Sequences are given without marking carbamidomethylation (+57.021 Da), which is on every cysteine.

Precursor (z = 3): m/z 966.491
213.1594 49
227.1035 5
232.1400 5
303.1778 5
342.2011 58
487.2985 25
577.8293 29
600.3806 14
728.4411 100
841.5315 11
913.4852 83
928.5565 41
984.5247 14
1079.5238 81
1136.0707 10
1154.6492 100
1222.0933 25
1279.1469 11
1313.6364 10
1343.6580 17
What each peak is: 913.4852 is y7, 984.5247 is y8 +A, 1313.6364 is y11 +EAE, 1079.5238 is y18(2+), 1136.0707 is y19(2+) +L, 1222.0933 is y21(2+) +GD, 213.1594 is b2 +IV, 342.2011 is b3 +E, 227.1035 is int(PE)
Suggested sequence: IVEIGDLPLYNEDIEAEAPPETWKR (prob. 90%)
Intensity explained: 48%
Cleavages seen: 8 of 24
Likely also present: QKVWCFMGDGECDEPESLGAIALAGR [z=3] - 232.1400 is y2, 303.1778 is y3, 487.2985 is y5, 600.3806 is y6, 728.4411 is y8, 928.5565 is y10, 1154.6492 is y12

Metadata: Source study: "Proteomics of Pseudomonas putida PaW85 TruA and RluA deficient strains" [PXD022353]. The material is from Pseudomonas putida KT2440. Sample details: strain: PaW85 (KT2440 isogenic); material: whole cells; genotype: truA deletion; medium: M9 glucose + casamino acids; time: mid-log phase. Protein digestion was performed with trypsin. Tandem mass spectra were obtained on LTQ Orbitrap XL.